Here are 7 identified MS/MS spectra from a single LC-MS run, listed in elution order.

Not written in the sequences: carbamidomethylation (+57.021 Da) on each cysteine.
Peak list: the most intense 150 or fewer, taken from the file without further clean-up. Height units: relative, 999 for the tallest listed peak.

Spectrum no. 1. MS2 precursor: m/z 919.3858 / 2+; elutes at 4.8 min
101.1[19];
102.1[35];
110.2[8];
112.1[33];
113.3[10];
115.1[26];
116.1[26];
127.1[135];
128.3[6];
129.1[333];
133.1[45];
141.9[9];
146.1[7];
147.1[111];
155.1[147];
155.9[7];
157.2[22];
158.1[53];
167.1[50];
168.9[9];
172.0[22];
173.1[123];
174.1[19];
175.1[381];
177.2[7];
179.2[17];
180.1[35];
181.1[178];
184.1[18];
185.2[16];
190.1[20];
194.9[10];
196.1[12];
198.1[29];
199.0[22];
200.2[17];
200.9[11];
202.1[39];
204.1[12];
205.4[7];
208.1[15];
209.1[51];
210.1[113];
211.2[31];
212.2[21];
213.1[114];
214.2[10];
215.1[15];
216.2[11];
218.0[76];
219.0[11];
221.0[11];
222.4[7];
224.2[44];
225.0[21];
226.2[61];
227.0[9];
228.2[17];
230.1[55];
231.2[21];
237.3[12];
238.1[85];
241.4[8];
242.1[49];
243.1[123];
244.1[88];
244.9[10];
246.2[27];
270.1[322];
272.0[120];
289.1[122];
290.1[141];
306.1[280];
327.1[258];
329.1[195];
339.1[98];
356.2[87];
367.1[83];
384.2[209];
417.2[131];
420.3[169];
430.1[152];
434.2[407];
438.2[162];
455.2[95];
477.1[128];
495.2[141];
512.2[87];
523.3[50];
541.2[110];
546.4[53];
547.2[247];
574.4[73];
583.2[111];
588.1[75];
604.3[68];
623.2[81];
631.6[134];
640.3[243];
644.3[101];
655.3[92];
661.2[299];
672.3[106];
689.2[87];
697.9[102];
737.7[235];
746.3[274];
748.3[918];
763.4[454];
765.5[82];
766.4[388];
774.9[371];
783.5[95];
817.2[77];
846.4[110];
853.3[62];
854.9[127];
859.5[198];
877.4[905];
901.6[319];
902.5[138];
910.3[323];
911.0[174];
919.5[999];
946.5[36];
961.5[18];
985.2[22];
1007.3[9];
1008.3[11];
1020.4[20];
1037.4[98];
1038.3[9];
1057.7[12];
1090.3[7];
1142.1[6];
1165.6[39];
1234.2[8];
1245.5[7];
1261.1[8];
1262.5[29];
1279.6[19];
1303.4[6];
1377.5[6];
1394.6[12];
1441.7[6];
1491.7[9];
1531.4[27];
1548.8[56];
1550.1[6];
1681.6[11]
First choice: ECGPDNKCESNLQMR (0.99)
Labelled peaks: a(1) (102.1); y(1)-H2O (157.2); y(1)-NH3 (158.1); y(1) (175.1); b(2)-H2O (272.0); y(2)-NH3 (289.1); b(2) (290.1); y(2) (306.1); b(3)-H2O (329.1); y(3)-NH3 (417.2); y(7)-H2O++ (430.1); y(3) (434.2); b(5)-H2O (541.2); y(4) (547.2); y(9)++ (583.2); y(10)++ (640.3); y(5)-NH3 (644.3); b(6)-H2O (655.3); y(5) (661.2); y(11)++ (697.9); y(12)++ (746.3); y(6) (748.3); y(13)++ (774.9); y(14)++ (854.9); y(7) (877.4); p-H2O++ (910.3); y(8)-NH3 (1020.4); y(8) (1037.4); y(8) M+1 (1038.3); y(9) (1165.6); y(10)-NH3 (1262.5); y(10) (1279.6)

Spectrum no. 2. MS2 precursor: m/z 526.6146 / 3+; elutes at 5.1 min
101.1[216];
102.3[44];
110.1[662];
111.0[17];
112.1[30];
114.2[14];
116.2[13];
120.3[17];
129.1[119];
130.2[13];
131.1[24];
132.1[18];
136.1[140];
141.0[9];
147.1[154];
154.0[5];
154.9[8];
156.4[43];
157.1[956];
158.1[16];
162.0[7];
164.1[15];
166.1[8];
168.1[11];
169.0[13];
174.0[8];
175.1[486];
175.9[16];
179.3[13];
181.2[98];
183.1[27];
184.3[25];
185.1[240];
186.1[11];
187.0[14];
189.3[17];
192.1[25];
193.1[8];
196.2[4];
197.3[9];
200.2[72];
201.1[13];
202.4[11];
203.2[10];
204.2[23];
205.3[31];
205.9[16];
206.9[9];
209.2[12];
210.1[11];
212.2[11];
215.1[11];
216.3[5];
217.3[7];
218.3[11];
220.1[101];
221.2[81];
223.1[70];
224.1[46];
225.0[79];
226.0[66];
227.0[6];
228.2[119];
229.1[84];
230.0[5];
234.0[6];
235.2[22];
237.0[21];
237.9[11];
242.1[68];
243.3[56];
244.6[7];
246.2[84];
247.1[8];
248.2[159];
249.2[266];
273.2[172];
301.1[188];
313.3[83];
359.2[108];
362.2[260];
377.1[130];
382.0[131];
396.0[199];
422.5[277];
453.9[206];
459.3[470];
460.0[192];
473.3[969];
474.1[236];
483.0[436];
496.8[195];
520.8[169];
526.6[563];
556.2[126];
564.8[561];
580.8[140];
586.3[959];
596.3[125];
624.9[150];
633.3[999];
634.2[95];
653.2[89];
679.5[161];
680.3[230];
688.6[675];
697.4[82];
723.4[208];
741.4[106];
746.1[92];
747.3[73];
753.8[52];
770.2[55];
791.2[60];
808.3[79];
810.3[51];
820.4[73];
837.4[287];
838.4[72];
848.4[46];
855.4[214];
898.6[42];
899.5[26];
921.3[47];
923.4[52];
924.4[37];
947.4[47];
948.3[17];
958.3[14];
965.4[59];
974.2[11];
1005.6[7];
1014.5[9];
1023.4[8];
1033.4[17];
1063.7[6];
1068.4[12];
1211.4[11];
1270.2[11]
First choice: ALQHYQNHLNIAR (0.99)
Labelled peaks: Imm-H (110.1); Imm-Y (136.1); a(2) or y(1)-H2O (157.1); y(1) (175.1); b(2) (185.1); y(4)++ (237.0); y(2) (246.2); b(3) (313.3); y(3) (359.2); y(6)++ or b(6)-H2O++ (362.2); y(9)+++ (377.1); y(4) (473.3); y(4) M+1 (474.1); y(8)++ (483.0); b(8)++ (496.8); p-H2O+++ (520.8); y(9)++ (564.8); y(5) (586.3); b(5)-NH3 (596.3); y(10)++ (633.3); y(11)++ (697.4); y(6) (723.4); b(6) (741.4); y(12)++ (753.8); y(7)-NH3 (820.4); y(7) (837.4); b(7) (855.4); y(8) (965.4)

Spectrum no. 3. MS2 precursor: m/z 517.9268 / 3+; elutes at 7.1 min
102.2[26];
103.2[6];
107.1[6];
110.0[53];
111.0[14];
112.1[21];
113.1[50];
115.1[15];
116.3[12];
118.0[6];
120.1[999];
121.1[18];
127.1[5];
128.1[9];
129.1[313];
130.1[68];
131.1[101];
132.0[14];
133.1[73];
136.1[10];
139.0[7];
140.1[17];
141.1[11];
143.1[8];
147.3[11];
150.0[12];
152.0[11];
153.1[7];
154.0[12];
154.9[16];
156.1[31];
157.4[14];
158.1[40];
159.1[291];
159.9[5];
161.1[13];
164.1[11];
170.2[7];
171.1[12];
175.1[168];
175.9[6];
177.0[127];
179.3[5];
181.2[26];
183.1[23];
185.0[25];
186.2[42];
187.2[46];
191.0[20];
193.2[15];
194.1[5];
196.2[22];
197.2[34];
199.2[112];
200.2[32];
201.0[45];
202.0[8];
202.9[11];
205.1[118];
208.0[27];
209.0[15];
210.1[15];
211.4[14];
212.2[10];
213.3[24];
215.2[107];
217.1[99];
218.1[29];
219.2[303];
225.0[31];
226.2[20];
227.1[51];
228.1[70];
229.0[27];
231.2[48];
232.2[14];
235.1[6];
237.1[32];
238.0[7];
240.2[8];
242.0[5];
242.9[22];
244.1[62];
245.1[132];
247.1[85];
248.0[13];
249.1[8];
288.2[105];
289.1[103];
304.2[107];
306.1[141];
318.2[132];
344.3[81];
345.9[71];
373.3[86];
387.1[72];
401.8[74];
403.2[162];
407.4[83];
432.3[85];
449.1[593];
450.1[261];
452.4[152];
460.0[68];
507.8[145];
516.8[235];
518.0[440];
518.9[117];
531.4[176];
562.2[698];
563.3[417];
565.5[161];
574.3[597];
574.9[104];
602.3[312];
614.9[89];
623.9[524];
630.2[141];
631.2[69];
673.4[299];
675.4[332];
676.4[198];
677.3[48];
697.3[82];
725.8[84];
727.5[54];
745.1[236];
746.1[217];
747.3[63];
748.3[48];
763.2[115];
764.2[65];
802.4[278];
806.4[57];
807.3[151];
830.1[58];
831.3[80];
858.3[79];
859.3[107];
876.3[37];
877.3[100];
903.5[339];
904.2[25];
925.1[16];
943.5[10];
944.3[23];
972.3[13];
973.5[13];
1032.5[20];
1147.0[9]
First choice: TGFVDETEAAKVER (0.99)
Labelled peaks: Imm-F (120.1); a(2) (131.1); y(1)-NH3 (158.1); b(2) (159.1); y(1) (175.1); b(3)-H2O (288.2); y(2) (304.2); b(3) (306.1); y(7)++ (401.8); y(3) (403.2); y(8)++ (452.4); y(9)-H2O++ (507.8); y(4) (531.4); y(10)++ (574.3); y(5) (602.3); y(11)-H2O++ (614.9); y(11)++ (623.9); y(6) (673.4); y(12)++ (697.3); y(13)++ (725.8); y(7) (802.4); y(8) (903.5); y(9) (1032.5)

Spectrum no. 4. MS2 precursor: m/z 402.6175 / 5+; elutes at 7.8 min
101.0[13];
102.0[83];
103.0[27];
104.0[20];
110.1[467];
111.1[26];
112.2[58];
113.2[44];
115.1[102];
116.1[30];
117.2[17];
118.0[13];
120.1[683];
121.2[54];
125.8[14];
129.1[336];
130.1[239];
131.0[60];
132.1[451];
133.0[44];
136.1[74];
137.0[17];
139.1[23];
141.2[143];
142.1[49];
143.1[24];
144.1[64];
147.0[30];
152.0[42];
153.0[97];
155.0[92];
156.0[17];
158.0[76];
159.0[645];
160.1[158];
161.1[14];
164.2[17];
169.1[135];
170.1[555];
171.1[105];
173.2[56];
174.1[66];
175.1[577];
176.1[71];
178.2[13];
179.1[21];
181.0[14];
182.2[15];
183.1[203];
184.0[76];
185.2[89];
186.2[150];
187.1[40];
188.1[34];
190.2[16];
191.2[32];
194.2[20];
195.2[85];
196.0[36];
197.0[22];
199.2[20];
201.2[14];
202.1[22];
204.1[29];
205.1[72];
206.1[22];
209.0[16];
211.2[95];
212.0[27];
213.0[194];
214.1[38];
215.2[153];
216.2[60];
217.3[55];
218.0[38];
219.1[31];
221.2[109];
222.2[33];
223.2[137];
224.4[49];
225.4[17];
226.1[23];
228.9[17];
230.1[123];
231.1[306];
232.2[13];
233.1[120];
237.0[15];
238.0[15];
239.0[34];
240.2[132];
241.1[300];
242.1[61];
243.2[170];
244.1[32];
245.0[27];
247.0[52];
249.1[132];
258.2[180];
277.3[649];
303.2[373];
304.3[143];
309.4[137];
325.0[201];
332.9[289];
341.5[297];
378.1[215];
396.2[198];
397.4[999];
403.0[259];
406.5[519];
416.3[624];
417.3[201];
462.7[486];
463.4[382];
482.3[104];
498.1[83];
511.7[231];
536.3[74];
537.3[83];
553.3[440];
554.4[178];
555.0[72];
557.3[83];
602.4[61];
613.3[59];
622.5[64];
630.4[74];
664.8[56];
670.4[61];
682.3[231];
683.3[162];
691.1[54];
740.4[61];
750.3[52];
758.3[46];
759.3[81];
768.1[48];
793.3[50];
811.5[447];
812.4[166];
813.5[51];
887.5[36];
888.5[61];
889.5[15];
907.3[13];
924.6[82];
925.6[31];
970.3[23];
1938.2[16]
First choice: WAEKPAFGTPLEEHLKR (0.99)
Labelled peaks: Imm-H (110.1); Imm-F (120.1); Imm-W (159.0); y(1) (175.1); a(2) (230.1); b(2) or b(4)++ (258.2); y(4)++ (277.3); y(2) (303.2); y(8)+++ or y(5)++ (341.5); y(3) (416.3); y(3) M+1 (417.3); y(7)++ (462.7); y(8)++ (511.7); y(4)-NH3 (536.3); y(4) (553.3); y(4) M+1 (554.4); y(5) (682.3); y(6)-H2O (793.3); y(6) (811.5); b(8) (887.5); y(7) (924.6); y(7) M+1 (925.6)

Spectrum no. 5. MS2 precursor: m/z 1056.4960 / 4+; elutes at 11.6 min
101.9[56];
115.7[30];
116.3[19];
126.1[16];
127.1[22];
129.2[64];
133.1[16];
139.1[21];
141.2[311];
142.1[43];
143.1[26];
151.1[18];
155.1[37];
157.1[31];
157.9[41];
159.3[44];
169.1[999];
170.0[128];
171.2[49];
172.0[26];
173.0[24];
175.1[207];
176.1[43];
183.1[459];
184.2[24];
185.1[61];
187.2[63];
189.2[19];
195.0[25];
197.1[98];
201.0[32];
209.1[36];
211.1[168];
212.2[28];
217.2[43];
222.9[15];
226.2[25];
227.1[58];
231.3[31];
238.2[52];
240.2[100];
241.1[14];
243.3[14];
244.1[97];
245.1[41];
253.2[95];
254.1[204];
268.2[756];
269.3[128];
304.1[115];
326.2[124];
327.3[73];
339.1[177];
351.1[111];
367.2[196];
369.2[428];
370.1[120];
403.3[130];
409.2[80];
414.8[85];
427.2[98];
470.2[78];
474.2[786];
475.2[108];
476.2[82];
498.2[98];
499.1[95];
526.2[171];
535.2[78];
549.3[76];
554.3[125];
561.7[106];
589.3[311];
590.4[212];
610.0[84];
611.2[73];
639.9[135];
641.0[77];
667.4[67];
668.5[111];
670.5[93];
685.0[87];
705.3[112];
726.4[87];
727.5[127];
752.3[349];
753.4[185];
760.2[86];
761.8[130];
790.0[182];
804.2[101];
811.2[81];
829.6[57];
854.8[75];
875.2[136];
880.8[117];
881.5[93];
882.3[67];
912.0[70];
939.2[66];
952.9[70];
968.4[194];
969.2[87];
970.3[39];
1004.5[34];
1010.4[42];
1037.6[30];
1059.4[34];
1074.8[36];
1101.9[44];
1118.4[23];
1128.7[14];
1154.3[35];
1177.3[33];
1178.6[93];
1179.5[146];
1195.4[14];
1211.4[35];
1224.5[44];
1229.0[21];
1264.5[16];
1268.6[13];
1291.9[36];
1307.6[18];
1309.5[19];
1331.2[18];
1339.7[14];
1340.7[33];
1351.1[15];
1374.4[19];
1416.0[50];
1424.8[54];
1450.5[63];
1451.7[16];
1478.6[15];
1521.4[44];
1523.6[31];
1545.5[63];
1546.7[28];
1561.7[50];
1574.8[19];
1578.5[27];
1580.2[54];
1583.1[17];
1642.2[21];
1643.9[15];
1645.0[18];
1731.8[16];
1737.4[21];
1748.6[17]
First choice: RPDGKQEQAPVEDAGPTGANEDDSDVPAVVPLSEYDAVER (0.99)
Labelled peaks: a(1) (129.2); y(1)-H2O (157.1); y(1) (175.1); b(3)++ (185.1); a(2) (226.2); b(2) (254.1); y(2) (304.1); b(3)-H2O (351.1); b(3) (369.2); b(3) M+1 (370.1); y(3) (403.3); b(4)-NH3 (409.2); b(8)++ (470.2); y(4) (474.2); y(4) M+1 (475.2); b(5) (554.3); y(5) (589.3); b(12)++ (668.5); y(6) (752.3); y(6) M+1 (753.4); b(15)++ (790.0); y(7) (881.5); y(7) M+1 (882.3); b(19)++ (952.9); y(8) (968.4); y(8) M+1 (969.2); b(9) (1010.4); y(10) (1178.6); b(15)-NH3 (1561.7)

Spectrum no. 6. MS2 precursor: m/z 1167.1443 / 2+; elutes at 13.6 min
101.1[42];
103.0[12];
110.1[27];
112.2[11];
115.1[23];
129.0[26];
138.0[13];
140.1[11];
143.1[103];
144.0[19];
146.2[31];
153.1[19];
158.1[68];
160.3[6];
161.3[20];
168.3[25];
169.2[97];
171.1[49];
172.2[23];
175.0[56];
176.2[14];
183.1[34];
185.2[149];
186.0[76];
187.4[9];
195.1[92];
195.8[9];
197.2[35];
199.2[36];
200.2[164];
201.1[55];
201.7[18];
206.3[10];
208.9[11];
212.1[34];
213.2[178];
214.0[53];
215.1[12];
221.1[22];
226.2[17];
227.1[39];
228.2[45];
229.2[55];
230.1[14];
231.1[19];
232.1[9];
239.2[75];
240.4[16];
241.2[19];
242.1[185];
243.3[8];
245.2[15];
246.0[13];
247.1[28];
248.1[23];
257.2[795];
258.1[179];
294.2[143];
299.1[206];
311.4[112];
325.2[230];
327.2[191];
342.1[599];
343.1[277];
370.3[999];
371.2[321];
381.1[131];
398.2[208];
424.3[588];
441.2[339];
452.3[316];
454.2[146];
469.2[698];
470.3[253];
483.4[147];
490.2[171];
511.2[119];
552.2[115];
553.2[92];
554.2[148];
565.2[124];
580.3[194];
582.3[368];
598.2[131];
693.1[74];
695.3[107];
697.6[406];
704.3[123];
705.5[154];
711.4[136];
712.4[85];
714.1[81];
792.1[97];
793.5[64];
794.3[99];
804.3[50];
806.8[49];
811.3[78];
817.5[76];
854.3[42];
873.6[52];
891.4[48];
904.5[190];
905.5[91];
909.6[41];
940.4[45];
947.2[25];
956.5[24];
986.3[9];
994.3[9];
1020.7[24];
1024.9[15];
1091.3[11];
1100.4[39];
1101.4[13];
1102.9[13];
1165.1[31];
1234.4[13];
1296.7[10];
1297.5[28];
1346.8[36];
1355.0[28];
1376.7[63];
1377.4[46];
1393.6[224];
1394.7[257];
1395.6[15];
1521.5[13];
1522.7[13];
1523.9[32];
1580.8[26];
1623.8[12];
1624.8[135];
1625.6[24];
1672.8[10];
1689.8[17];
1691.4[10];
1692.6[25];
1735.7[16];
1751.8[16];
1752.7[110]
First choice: AANIVIQTEPPVPVSINSNITR (0.99)
Labelled peaks: a(2) (115.1); b(2) (143.1); y(1)-NH3 (158.1); y(1) (175.0); a(3) (229.2); b(3)-H2O (239.2); b(3) (257.2); a(4) (342.1); b(4) (370.3); b(4) M+1 (371.2); a(5) (441.2); b(5)-NH3 (452.3); b(5) (469.2); b(5) M+1 (470.3); a(6) (554.2); b(6)-NH3 (565.2); b(6) (582.3); y(13)++ (697.6); y(6) (704.3); b(8)-H2O (793.5); b(8)-NH3 (794.3); b(8) (811.3); y(7) (817.5); y(8) (904.5); y(8) M+1 (905.5); b(9) (940.4); b(10)-NH3 (1020.7); y(10) (1100.4); y(10) M+1 (1101.4); y(13)-NH3 (1376.7); y(13) (1393.6)

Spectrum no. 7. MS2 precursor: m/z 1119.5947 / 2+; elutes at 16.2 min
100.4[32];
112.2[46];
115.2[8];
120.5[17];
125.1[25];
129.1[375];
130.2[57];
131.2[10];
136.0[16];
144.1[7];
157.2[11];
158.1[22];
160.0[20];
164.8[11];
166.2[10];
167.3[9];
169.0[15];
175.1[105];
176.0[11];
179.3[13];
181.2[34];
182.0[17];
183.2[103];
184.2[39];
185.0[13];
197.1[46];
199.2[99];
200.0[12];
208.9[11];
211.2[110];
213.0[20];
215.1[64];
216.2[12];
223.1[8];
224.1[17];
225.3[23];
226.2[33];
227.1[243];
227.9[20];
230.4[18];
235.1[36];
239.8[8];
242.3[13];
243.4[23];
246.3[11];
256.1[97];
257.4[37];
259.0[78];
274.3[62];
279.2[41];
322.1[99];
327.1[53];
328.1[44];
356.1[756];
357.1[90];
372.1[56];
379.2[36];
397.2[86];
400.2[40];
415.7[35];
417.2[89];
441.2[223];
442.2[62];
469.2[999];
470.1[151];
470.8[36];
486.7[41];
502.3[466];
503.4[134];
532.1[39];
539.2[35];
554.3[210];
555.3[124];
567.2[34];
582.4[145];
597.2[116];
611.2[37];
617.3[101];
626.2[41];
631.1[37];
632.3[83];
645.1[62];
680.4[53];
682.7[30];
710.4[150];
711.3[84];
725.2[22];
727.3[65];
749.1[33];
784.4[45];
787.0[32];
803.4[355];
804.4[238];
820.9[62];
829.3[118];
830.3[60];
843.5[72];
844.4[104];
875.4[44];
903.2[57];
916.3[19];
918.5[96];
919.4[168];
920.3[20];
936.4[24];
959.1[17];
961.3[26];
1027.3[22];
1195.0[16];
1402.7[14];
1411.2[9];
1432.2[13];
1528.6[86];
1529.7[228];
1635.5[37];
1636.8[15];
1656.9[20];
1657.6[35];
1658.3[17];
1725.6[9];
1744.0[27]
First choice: IPEELKPWLVDDWDLITR (0.99)
Labelled peaks: y(1)-NH3 (158.1); y(1) (175.1); a(2) (183.2); b(2) (211.2); b(3)-H2O (322.1); y(3)-NH3 (372.1); a(4) (441.2); b(4) (469.2); b(4) M+1 (470.1); y(4) (502.3); y(4) M+1 (503.4); a(5) (554.3); b(5) (582.4); y(5) (617.3); b(6) (710.4); b(6) M+1 (711.3); y(6) (803.4); y(6) M+1 (804.4); y(13)++ (829.3); y(7) (918.5); y(12) (1528.6)

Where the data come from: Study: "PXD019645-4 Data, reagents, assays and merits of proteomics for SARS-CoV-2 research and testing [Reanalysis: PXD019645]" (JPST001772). Spectral libraries for DIA and PRM assays of viral proteins were also generated. The peptides come from proteins digested with trypsin. Acquired on Orbitrap Fusion Lumos. Fragments were measured at unit resolution, so match them within 0.5 m/z.